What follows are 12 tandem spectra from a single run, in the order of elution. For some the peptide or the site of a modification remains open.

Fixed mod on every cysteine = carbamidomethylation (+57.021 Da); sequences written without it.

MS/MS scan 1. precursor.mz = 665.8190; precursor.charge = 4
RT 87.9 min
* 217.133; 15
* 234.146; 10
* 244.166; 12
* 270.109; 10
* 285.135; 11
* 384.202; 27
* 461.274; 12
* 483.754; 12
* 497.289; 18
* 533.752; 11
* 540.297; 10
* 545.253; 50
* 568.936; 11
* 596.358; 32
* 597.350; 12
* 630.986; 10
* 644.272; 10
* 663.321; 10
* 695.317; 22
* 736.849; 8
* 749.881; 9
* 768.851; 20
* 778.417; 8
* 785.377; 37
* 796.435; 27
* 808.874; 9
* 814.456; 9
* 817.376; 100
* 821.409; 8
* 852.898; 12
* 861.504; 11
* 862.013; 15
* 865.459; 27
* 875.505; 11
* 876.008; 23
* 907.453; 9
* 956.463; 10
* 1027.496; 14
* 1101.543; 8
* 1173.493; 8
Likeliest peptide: FHVIVAECAPFCQGHEM[Oxidation]AVNLSK
Reliability: 0.99
Molecular formula: C116H178N32O34S3
Precursor error: +4.6 ppm
Intensity explained: 68%
Identified fragments:
m/z 234.146: y2
m/z 285.135: b2
m/z 384.202: b3
m/z 461.274: y4
m/z 497.289: b4
m/z 545.253: y14^3
m/z 568.936: y15^3
m/z 596.358: b5
m/z 663.321: y12-CH4SO^2
m/z 695.317: y12^2
m/z 736.849: y13-CH4SO^2
m/z 768.851: y13^2
m/z 778.417: y7
m/z 785.377: y14-CH4SO^2
m/z 796.435: b7
m/z 808.874: b14^2
m/z 817.376: y14^2
m/z 852.898: y15^2
m/z 907.453: y8
m/z 956.463: b8
m/z 1027.496: b9
m/z 1101.543: y10

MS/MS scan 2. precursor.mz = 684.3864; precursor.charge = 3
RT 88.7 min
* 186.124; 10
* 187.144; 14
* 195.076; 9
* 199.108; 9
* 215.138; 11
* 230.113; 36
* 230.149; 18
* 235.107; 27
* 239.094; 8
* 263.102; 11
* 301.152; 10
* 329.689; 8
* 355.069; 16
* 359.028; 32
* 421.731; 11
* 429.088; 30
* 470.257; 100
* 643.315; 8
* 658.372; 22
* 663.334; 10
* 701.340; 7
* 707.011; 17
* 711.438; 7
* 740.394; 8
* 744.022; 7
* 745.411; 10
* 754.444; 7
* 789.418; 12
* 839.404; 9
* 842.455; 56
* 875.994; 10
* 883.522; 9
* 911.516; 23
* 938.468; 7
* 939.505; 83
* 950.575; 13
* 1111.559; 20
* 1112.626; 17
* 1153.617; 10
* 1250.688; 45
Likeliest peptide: TQATGLTKPTLPPSPLMAAR
Reliability: 0.90
Molecular formula: C90H155N25O27S
Precursor error: +6.3 ppm
Intensity explained: 62%
Identified fragments:
m/z 187.144: LT-CO internal
m/z 199.108: PT internal
m/z 215.138: LT internal
m/z 230.113: b2
m/z 230.149: TK internal
m/z 301.152: b3
m/z 329.689: y6^2
m/z 421.731: y8^2
m/z 470.257: y9^2
m/z 658.372: y6
m/z 745.411: y7
m/z 842.455: y8
m/z 875.994: y17^2
m/z 911.516: y18^2
m/z 939.505: y9
m/z 1112.626: b11
m/z 1250.688: y12

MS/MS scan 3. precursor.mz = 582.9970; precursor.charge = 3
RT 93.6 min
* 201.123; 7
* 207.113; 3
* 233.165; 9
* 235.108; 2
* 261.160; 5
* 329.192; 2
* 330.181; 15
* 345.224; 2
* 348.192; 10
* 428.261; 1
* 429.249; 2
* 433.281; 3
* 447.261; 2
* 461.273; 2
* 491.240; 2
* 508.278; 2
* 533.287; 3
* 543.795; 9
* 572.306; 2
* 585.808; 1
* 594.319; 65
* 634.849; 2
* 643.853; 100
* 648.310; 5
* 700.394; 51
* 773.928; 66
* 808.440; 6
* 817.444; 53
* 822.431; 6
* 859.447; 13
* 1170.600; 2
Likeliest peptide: LSFLVTARPTAVNMAR
Reliability: 0.99
Molecular formula: C77H131N23O21S
Precursor error: +4.6 ppm
Intensity explained: 96%
Identified fragments:
m/z 201.123: b2
m/z 207.113: SF-CO internal
m/z 233.165: FL-CO internal
m/z 235.108: SF internal
m/z 261.160: FL internal
m/z 329.192: TAR internal
m/z 330.181: b3-H2O
m/z 348.192: b3
m/z 428.261: VTAR internal
m/z 433.281: a4
m/z 447.261: SFLV internal
m/z 461.273: b4
m/z 491.240: y4
m/z 508.278: y9^2
m/z 543.795: y10^2
m/z 585.808: y11-NH3^2
m/z 594.319: y11^2
m/z 634.849: y12-H2O^2
m/z 643.853: y12^2
m/z 700.394: y13^2
m/z 773.928: y14^2
m/z 808.440: y15-H2O^2
m/z 817.444: y15^2
m/z 859.447: y8
m/z 1170.600: y11-NH3

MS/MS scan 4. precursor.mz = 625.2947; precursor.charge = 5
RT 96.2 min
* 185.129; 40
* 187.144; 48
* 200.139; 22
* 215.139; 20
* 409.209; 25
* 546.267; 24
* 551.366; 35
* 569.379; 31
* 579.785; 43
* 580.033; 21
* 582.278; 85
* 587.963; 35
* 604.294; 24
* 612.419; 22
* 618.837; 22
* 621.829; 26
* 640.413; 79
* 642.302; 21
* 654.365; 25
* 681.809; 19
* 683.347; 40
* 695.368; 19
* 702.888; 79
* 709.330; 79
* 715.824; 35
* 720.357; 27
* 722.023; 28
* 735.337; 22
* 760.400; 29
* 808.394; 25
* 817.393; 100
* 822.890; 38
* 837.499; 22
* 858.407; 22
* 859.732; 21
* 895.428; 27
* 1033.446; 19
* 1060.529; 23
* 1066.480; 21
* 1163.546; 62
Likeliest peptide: LATLM[Oxidation]STEEGRPHFELMPGNSVYHFDK
Reliability: 0.90
Molecular formula: C138H208N36O43S2
Precursor error: -8.5 ppm
Intensity explained: 30%
Identified fragments:
m/z 185.129: b2
m/z 409.209: y3
m/z 546.267: y4
m/z 582.278: y10^2
m/z 709.330: y5
m/z 720.357: b13^2
m/z 808.394: y6
m/z 858.407: b15^2
m/z 895.428: y7
m/z 1163.546: y10

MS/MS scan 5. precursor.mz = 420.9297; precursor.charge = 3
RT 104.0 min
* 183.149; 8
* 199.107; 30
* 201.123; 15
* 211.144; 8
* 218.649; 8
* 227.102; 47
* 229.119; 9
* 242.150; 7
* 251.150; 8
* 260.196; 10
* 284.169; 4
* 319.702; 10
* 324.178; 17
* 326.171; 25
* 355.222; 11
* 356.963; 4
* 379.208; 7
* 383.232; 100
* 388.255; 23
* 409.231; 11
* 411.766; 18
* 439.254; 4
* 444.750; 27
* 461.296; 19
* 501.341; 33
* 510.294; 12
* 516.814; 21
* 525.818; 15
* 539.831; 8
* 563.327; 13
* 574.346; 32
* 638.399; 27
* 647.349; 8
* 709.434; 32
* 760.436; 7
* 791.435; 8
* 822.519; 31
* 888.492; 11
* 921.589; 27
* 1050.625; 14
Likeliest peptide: LPQ[Deamidated]VLAHLGALK
Reliability: 0.99
Molecular formula: C59H101N15O15
Precursor error: +5.6 ppm
Intensity explained: 82%
Identified fragments:
m/z 183.149: a2
m/z 199.107: PQ[Deamidated]-CO internal
m/z 201.123: Q[Deamidated]V-CO internal
m/z 211.144: b2
m/z 227.102: PQ[Deamidated] internal
m/z 229.119: Q[Deamidated]V internal
m/z 242.150: LGA internal
m/z 251.150: HL internal
m/z 260.196: y2
m/z 319.702: y6^2
m/z 326.171: PQ[Deamidated]V internal
m/z 355.222: y7^2
m/z 379.208: AHLG internal
m/z 383.232: y11^3
m/z 388.255: y4
m/z 411.766: y8^2
m/z 439.254: b4
m/z 461.296: y9^2
m/z 501.341: y5
m/z 510.294: PQ[Deamidated]VLA internal
m/z 525.818: y10^2
m/z 574.346: y11^2
m/z 638.399: y6
m/z 647.349: PQ[Deamidated]VLAH internal
m/z 709.434: y7
m/z 760.436: b7
m/z 822.519: y8
m/z 921.589: y9
m/z 1050.625: y10

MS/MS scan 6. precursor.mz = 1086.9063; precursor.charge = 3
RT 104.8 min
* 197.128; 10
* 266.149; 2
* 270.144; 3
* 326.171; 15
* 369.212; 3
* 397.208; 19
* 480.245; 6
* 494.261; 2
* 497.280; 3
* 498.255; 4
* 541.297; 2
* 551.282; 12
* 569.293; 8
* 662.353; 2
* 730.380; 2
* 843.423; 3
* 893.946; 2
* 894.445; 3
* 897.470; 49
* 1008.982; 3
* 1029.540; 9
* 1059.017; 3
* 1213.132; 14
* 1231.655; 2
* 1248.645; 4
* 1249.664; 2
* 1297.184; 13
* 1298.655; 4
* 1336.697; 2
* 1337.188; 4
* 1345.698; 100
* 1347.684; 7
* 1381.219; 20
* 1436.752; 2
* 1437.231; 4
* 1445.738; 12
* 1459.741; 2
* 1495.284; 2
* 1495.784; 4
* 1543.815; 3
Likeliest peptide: TAPVQ[Deamidated]APPAPVIVTETPEPAMTSGVYRPPGAR
Reliability: 0.90
Molecular formula: C145H232N38O45S
Precursor error: +6.6 ppm
Intensity explained: 80%
Identified fragments:
m/z 197.128: PV internal
m/z 266.149: APP internal
m/z 270.144: b3
m/z 326.171: PVQ[Deamidated] internal
m/z 369.212: b4
m/z 397.208: APVQ[Deamidated] internal
m/z 480.245: b5-H2O
m/z 494.261: PVQ[Deamidated]AP internal
m/z 497.280: y5
m/z 498.255: b5
m/z 541.297: a6
m/z 551.282: b6-H2O
m/z 569.293: b6
m/z 730.380: y14^2
m/z 843.423: y16^2
m/z 893.946: y17^2
m/z 894.445: y17^2 isotope
m/z 1008.982: y19^2
m/z 1029.540: y30^3
m/z 1213.132: y23^2
m/z 1248.645: y24^2
m/z 1297.184: y25^2
m/z 1336.697: y26-H2O^2
m/z 1337.188: y26-NH3^2
m/z 1345.698: y26^2
m/z 1381.219: y27^2
m/z 1437.231: y28-NH3^2
m/z 1445.738: y28^2
m/z 1459.741: y14
m/z 1495.284: y29^2
m/z 1495.784: y29^2 isotope

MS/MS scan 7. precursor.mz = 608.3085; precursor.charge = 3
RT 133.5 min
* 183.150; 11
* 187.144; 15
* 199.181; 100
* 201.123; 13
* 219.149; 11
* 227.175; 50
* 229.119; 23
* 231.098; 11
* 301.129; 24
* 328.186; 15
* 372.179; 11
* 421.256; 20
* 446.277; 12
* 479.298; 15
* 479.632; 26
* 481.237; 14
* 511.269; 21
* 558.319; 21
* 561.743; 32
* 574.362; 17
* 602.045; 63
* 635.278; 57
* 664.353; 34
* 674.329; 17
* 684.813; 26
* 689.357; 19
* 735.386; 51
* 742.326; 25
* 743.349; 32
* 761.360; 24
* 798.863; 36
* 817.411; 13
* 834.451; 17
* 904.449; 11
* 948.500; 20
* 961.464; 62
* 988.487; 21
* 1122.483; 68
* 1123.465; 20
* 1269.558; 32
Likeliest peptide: LILDVFCGSQ[Deamidated]MHFVR
Reliability: 0.99
Molecular formula: C82H127N21O22S2
Precursor error: +7.2 ppm
Intensity explained: 48%
Identified fragments:
m/z 199.181: a2
m/z 201.123: LD-CO internal
m/z 227.175: b2
m/z 229.119: LD internal
m/z 328.186: LDV internal
m/z 421.256: y3
m/z 558.319: y4
m/z 561.743: y9^2
m/z 635.278: y10^2
m/z 684.813: y11^2
m/z 689.357: y5
m/z 742.326: y12^2
m/z 798.863: y13^2
m/z 1122.483: y9
m/z 1269.558: y10

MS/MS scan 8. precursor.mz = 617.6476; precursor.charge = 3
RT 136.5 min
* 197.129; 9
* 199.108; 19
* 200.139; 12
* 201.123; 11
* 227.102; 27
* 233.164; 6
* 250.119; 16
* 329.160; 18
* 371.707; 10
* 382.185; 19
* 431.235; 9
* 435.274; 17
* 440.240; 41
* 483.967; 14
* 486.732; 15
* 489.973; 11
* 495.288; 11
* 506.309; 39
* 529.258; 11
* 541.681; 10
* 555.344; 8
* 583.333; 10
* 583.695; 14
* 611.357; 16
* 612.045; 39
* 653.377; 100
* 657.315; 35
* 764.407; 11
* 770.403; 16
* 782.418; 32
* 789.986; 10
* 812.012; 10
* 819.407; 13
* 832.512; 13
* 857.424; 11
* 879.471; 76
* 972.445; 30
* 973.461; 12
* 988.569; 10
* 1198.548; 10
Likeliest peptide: PFHFQISN[Deamidated]PEFAFLR
Reliability: 0.99
Molecular formula: C90H123N21O22
Precursor error: +3.1 ppm
Intensity explained: 68%
Identified fragments:
m/z 199.108: PE-CO internal
m/z 201.123: IS internal
m/z 227.102: PE internal
m/z 329.160: b5^2
m/z 382.185: b3
m/z 431.235: y7-H2O^2
m/z 435.274: y3
m/z 440.240: y7^2
m/z 486.732: b8^2
m/z 506.309: y4
m/z 529.258: b4
m/z 653.377: y5
m/z 657.315: b5
m/z 764.407: y6-H2O
m/z 770.403: b6
m/z 782.418: y6
m/z 857.424: b7
m/z 879.471: y7
m/z 972.445: b8
m/z 1198.548: b10

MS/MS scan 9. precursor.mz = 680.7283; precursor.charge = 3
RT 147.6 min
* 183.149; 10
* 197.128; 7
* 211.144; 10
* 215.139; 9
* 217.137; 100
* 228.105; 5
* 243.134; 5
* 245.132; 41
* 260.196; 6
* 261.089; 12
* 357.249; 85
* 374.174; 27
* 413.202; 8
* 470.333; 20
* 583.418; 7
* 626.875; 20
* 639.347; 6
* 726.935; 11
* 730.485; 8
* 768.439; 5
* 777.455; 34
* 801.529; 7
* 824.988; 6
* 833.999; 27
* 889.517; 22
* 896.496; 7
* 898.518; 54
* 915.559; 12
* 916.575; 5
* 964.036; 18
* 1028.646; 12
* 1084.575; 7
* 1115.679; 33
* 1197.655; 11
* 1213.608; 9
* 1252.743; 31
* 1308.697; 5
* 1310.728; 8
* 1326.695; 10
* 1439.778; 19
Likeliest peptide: LMQ[Deamidated]ITSLHSLNAFLLPIK
Reliability: 0.99
Molecular formula: C95H158N22O25S
Precursor error: +6.9 ppm
Intensity explained: 86%
Identified fragments:
m/z 183.149: LP-CO internal
m/z 197.128: IT-H2O internal
m/z 211.144: LP internal
m/z 215.139: IT internal
m/z 217.137: a2
m/z 243.134: Q[Deamidated]I internal
m/z 245.132: b2
m/z 260.196: y2
m/z 261.089: MQ[Deamidated] internal
m/z 357.249: y3
m/z 374.174: b3
m/z 470.333: y4
m/z 583.418: y5
m/z 626.875: y11^2
m/z 726.935: y13^2
m/z 730.485: y6
m/z 777.455: y14^2
m/z 801.529: y7
m/z 824.988: y15-H2O^2
m/z 833.999: y15^2
m/z 889.517: y16-H2O^2
m/z 898.518: y16^2
m/z 915.559: y8
m/z 964.036: y17^2
m/z 1028.646: y9
m/z 1115.679: y10
m/z 1252.743: y11

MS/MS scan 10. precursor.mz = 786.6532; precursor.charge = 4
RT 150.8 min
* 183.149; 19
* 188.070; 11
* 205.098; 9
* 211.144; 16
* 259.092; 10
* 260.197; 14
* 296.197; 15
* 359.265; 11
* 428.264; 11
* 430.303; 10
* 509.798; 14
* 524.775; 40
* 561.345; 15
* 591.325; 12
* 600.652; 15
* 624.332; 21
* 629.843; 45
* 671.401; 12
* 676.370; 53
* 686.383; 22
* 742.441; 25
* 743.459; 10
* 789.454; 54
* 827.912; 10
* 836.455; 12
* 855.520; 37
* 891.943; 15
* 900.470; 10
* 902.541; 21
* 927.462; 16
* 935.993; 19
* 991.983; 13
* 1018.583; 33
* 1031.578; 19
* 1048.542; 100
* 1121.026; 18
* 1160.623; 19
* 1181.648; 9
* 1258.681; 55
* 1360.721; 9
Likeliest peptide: LAHHLVALYYQSEEQAEEELLDMAVLK with an M+1 precursor
Reliability: 0.90
Molecular formula: C141H220N34O45S
Intensity explained: 51%
Identified fragments:
m/z 259.092: EE internal
m/z 260.197: y2
m/z 359.265: y3
m/z 428.264: b8^2
m/z 430.303: y4
m/z 509.798: b9^2
m/z 561.345: y5
m/z 591.325: b10^2
m/z 671.401: b6
m/z 676.370: y6
m/z 742.441: b7
m/z 789.454: y7
m/z 827.912: b14^2
m/z 855.520: b8
m/z 891.943: b15^2
m/z 902.541: y8
m/z 927.462: b16^2
m/z 991.983: b17^2
m/z 1018.583: b9
m/z 1031.578: y9
m/z 1121.026: b19^2
m/z 1160.623: y10
m/z 1181.648: b10

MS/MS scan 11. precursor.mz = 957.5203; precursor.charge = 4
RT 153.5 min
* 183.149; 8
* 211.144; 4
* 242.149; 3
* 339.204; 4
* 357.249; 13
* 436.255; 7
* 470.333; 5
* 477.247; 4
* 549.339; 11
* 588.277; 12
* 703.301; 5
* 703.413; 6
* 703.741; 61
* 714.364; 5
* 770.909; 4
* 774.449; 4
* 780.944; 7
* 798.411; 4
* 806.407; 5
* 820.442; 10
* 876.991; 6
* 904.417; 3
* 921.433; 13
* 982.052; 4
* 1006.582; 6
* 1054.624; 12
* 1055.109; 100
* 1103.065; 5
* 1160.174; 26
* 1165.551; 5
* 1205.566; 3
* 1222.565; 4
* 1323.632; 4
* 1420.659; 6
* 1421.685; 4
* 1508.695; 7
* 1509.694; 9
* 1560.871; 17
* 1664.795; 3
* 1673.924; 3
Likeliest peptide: LSSSFGNLDPFGTGQPLPPLQIPQ[Deamidated]QTAQHSIVLPLK
Reliability: 0.35
Alternative assignments: LSSSFGNLDPFGTGQPLPPLQIPQQ[Deamidated]TAQHSIVLPLK (confidence 0.30); LSSSFGNLDPFGTGQPLPPLQIPQQTAQ[Deamidated]HSIVLPLK (confidence 0.25)
Identified fragments for the leading candidate:
m/z 183.149: PL-CO internal
m/z 211.144: PL internal
m/z 242.149: LQ internal
m/z 339.204: QPL internal
m/z 357.249: y3
m/z 436.255: QPLP internal
m/z 470.333: y4
m/z 549.339: PPLQI internal
m/z 588.277: PFGTGQ internal
m/z 703.741: y19^3
m/z 780.944: y14^2
m/z 806.407: b8
m/z 921.433: b9
m/z 1006.582: y18^2
m/z 1055.109: y19^2
m/z 1160.174: y21^2
m/z 1165.551: b11
m/z 1222.565: b12
m/z 1323.632: b13
m/z 1508.695: b15
m/z 1509.694: b15 isotope
m/z 1560.871: y14

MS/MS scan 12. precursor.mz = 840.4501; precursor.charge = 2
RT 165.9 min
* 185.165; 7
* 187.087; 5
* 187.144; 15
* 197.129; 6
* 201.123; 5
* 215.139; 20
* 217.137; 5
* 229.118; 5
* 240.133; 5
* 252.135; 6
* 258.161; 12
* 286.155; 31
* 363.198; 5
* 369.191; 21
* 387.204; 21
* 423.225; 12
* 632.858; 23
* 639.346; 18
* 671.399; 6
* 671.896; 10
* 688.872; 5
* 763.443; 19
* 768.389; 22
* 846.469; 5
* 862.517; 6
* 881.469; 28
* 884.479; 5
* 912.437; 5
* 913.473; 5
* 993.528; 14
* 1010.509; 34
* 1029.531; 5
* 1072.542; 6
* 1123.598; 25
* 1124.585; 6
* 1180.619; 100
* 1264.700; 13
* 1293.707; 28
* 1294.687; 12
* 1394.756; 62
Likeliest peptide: VWTIGLELEYLTSR
Reliability: 0.90
Molecular formula: C78H122N18O23
Precursor error: -4.4 ppm
Intensity explained: 70%
Identified fragments:
m/z 187.144: TI-CO internal
m/z 197.129: TI-H2O internal
m/z 215.139: TI internal
m/z 258.161: a2
m/z 286.155: b2
m/z 363.198: y3
m/z 369.191: b3-H2O
m/z 387.204: b3
m/z 639.346: y5
m/z 688.872: y12-H2O^2
m/z 768.389: y6
m/z 881.469: y7
m/z 1010.509: y8
m/z 1123.598: y9
m/z 1180.619: y10
m/z 1293.707: y11
m/z 1394.756: y12

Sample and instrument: Sample organism: Homo sapiens. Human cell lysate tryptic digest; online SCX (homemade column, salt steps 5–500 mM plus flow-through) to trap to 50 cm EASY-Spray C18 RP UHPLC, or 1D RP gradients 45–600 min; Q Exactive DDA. Recorded for this sample: run type: fraction series; material: cell lysate tryptic digest; method: 2D SCX-RP UHPLC-MS/MS, long gradients; fraction: SCX 500 mM salt step. Proteolysis was carried out with trypsin. Fragmentation method: HCD.